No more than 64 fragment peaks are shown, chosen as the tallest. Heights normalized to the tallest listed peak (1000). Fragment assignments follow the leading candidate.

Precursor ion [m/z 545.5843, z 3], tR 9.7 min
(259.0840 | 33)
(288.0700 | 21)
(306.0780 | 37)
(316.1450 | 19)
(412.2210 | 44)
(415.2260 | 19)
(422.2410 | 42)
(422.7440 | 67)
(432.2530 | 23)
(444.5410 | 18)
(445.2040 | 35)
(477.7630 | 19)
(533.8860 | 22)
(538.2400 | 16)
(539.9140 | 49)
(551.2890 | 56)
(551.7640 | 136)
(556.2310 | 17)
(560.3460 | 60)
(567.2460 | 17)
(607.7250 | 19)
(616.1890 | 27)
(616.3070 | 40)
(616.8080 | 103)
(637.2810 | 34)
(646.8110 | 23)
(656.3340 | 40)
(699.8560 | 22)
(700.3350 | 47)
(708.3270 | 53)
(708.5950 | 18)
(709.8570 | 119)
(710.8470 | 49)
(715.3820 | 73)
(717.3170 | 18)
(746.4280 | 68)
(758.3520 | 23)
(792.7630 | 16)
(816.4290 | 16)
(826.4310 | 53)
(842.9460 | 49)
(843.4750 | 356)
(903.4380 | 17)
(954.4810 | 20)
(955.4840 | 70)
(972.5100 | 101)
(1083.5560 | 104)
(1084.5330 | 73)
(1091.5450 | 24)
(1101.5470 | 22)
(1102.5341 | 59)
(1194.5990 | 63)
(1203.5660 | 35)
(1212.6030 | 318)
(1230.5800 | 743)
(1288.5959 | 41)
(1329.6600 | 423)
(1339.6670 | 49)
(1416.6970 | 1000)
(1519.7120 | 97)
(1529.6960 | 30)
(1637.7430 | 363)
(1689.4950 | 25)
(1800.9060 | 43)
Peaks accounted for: 432.2530 (y3) | 560.3460 (y4) | 746.4280 (y5) | 843.4750 (y6) | 422.2410 (y6^2) | 972.5100 (y7) | 1101.5470 (y8) | 551.2890 (y8^2) | 1230.5800 (y9) | 1329.6600 (y10) | 1416.6970 (y11) | 1519.7120 (y12) | 306.0780 (b3) | 415.2260 (y3-NH3) | 955.4840 (y7-NH3) | 477.7630 (y7-H2O^2) | 1083.5560 (y8-H2O) | 1084.5330 (y8-NH3) | 1212.6030 (y9-H2O) | 656.3340 (y10-H2O^2) | 699.8560 (y11-H2O^2) | 700.3350 (y11-NH3^2) | 288.0700 (b3-H2O) | 539.9140 (precursor-NH3^3) | 316.1450 (internal-SVE)
Best match: DCSVEEEPWKREK
P(correct): 0.99
PTMs: none; Elemental formula: C69H107N19O25S; Intensity explained: 67%; Bonds covered: 10 of 12; Protein match: Excitatory amino acid transporter 2 (Slc1a2, P43006); Protein positions: 560-572; Measured neutral mass: 1633.731 Da; Order taken from the database: R11-K13

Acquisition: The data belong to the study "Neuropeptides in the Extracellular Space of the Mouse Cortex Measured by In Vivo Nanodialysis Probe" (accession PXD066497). This one is from Mus musculus. Data were acquired on peptides that had not been treated with a protease. What were the spectra measured on? timsTOF Pro.